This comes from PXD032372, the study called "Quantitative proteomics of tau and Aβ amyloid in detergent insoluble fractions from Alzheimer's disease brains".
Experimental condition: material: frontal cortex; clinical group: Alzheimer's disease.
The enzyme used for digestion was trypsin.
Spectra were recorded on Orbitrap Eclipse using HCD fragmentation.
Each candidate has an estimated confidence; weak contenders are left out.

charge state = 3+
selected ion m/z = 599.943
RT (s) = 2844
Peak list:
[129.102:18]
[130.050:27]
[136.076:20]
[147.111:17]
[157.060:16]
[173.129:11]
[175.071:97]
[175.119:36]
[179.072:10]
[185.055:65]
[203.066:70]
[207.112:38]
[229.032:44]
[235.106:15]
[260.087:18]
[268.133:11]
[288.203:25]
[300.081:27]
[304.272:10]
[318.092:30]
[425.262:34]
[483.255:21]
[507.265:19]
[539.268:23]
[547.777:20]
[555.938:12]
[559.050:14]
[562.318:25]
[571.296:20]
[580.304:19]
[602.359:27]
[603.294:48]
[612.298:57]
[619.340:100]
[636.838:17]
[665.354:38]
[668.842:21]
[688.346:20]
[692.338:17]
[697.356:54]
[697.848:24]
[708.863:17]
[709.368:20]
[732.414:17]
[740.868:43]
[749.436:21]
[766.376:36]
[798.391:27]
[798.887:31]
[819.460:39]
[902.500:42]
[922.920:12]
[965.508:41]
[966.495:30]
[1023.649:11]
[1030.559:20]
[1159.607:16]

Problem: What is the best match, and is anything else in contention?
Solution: DSDSGLEQM[+15.9949]SIGHHIR [0.99]

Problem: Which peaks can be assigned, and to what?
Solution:
m/z 175.12: y1
m/z 288.20: y2
m/z 425.26: y3
m/z 562.32: y4
m/z 619.34: y5
m/z 819.46: y7
m/z 966.50: y8
m/z 547.78: y9 2+
m/z 612.30: y10 2+
m/z 668.84: y11 2+
m/z 697.36: y12 2+
m/z 740.87: y13 2+
m/z 798.39: y14 2+
m/z 203.07: b2
m/z 318.09: b3
m/z 902.50: y8-CH4SO
m/z 539.27: y9-NH3 2+
m/z 580.30: y10-CH4SO 2+
m/z 603.29: y10-H2O 2+
m/z 636.84: y11-CH4SO 2+
m/z 665.35: y12-CH4SO 2+
m/z 688.35: y12-H2O 2+
m/z 185.06: b2-H2O
m/z 300.08: b3-H2O
m/z 175.07: a2
m/z 260.09: int DSG
m/z 798.89: y14 2+ isotope

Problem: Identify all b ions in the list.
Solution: b2 and b3.

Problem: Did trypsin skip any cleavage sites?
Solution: No missed cleavages.